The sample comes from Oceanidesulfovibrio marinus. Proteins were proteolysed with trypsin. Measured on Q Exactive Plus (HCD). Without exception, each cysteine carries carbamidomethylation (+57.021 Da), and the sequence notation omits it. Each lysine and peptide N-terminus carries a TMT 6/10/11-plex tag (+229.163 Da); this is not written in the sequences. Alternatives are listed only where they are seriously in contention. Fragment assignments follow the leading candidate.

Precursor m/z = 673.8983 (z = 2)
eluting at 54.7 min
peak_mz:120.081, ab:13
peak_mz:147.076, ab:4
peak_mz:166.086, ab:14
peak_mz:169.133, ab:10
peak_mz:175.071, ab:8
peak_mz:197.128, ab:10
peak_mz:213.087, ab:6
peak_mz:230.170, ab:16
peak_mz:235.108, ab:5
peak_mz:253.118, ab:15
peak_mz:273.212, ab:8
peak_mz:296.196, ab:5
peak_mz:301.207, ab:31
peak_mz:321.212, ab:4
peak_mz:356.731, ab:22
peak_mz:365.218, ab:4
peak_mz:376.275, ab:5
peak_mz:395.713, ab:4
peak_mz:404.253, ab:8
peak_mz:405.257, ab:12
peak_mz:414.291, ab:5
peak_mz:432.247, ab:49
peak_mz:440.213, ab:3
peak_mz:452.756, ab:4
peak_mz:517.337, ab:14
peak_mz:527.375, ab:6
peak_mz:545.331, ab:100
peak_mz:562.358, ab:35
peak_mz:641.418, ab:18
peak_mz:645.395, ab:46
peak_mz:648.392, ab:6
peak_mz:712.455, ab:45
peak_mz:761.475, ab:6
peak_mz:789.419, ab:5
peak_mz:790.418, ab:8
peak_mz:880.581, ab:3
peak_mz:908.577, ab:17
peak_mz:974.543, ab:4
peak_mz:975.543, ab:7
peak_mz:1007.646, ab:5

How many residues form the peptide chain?
Peptide length = 11 residues.

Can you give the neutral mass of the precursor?
Applying (m/z − 1.00728) × 2 yields 1345.782 Da.

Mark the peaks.
712.455 b5
301.207 b1
641.418 b4
908.577 b7
230.170 intact tag
253.118 y2
166.086 y1
120.081 immonium F
273.212 a1
527.375 b3
1007.646 b8
235.108 y2-H2O
296.196 internal-PVV
414.291 b2
880.581 a7

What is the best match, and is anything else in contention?
ALLNAPVVSSF
Chance of being right: 99%

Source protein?
histidine kinase (E8L03_12165, A0ABX6NGE1), residues 539 to 549; it is shared, with other genes numbering 1.

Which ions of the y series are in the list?
y1 and y2.

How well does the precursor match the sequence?
From the calculated m/z, 673.8977, an error of +0.9 ppm follows.

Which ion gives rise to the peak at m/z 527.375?
m/z 527.375 is identified as b3, representing the first 3 residues (ALL), charge 1+.